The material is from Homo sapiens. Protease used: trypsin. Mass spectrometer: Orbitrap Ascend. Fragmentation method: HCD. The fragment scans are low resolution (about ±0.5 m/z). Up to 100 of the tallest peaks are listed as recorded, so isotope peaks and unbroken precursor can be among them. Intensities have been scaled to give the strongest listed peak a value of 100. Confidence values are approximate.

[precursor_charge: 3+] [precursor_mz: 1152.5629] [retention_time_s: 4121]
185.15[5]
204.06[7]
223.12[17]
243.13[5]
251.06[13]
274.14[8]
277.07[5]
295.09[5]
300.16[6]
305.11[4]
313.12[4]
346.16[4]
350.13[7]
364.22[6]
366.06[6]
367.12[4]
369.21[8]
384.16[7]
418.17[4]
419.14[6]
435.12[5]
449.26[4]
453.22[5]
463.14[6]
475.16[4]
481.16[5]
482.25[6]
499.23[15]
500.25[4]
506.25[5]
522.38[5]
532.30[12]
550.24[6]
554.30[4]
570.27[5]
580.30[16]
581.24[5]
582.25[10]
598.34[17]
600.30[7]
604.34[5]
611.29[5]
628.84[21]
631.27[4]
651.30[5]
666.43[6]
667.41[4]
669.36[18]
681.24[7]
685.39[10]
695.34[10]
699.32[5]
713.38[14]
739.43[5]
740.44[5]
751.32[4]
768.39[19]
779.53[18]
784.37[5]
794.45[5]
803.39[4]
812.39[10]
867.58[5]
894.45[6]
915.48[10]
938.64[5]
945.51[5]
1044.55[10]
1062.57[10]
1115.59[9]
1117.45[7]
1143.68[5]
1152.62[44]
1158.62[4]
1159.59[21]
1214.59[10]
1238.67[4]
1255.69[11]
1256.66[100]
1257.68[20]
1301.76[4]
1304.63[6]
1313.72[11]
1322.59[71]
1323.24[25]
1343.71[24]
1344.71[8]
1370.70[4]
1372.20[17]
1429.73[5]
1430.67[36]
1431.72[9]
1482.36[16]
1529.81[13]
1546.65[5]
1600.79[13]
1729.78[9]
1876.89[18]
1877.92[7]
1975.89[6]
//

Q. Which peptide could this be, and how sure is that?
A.
1) SYIEGYVPSQADVAVFEAVSSPPPADLC(+57.02)HALR(+10.01)	99%

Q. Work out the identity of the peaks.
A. 1256.66 is y11; 1322.59 is y25^2+; 1430.67 is y13; 1343.71 is y12; 628.84 is y11^2+; 1159.59 is y10; 1257.68 is y11 M+1; 779.53 is y6; 1876.89 is y17; 598.34 is b11^2+; 223.12 is a2; 1372.20 is y26^2+; 580.30 is y10^2+; 1482.36 is y28^2+; 713.38 is b6; 251.06 is b2; 1600.79 is y15; 1529.81 is y14; 1313.72 is y25-H2O^2+; 1062.57 is y9; 695.34 is b6-H2O; 1044.55 is y9-H2O; 685.39 is a6; 915.48 is y26^3+; 812.39 is b7; 1729.78 is y16; 1431.72 is y13 M+1; 369.21 is y3; 1344.71 is y12 M+1; 1877.92 is y17 M+1; 1975.89 is y18; 666.43 is y5; 894.45 is y7; 550.24 is b5; 364.22 is b3; 784.37 is a7; 185.15 is y1; 794.45 is b7-H2O; 506.25 is y4; 475.16 is b4-H2O; 1238.67 is y11-H2O; 346.16 is b3-H2O

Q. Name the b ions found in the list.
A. b2, b3, b5, b6, b7 and b11.

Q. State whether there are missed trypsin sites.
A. Zero.

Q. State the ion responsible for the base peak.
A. Peak m/z 1256.66 -> y11: the last 11 residues (PPPADLCHALR), charge 1+.

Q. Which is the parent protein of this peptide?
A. Elongation factor 1-beta (EEF1B2, P24534), residues 23 to 54.